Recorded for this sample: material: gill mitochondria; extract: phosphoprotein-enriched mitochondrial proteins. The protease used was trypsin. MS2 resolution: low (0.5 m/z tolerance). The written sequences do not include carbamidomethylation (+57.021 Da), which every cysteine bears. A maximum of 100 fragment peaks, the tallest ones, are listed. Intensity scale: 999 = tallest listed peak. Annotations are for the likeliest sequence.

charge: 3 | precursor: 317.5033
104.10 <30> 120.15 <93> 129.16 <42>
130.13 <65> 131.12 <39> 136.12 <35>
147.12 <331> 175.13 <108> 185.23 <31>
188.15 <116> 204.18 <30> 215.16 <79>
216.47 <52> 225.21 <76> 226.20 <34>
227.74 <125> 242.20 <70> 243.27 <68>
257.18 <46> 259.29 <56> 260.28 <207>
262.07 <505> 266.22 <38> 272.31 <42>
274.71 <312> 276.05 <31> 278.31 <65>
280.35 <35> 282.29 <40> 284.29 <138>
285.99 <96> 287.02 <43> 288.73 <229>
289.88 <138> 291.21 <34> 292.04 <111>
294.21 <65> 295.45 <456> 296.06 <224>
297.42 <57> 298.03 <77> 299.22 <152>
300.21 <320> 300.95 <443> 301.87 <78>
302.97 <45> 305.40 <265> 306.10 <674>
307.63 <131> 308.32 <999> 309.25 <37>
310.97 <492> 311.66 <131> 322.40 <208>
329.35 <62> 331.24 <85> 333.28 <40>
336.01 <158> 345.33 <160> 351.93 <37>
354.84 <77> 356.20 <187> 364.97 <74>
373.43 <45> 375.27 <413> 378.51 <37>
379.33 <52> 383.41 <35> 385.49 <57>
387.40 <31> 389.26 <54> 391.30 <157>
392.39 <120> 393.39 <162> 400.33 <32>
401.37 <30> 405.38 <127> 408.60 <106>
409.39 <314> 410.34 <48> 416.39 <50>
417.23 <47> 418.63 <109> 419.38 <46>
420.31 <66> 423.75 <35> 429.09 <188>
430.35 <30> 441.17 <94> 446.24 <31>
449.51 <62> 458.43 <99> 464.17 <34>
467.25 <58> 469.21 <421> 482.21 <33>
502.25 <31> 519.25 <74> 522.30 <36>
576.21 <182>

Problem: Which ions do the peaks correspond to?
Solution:
- 120.15: Imm-F
- 147.12: y(1)
- 262.07: y(2)
- 288.73: b(5)²⁺
- 296.06: b(3)-H2O
- 311.66: parent-H2O³⁺
- 345.33: b(6)²⁺
- 375.27: y(3)
- 418.63: y(7)²⁺
- 429.09: b(4)
- 522.30: y(4)
- 576.21: b(5)

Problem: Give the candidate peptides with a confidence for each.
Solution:
  NKADFLDK (highly likely)

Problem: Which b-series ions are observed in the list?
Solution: b4, b5 and b6.

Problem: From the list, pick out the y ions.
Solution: y1, y2, y3, y4 and y7.

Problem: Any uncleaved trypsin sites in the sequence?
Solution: The missed-cleavage count is 1, with no cut after K2.

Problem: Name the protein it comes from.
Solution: Dynamin-type G domain-containing protein (A0A8W8K731), residues 746 to 753 (shared; other genes: 1).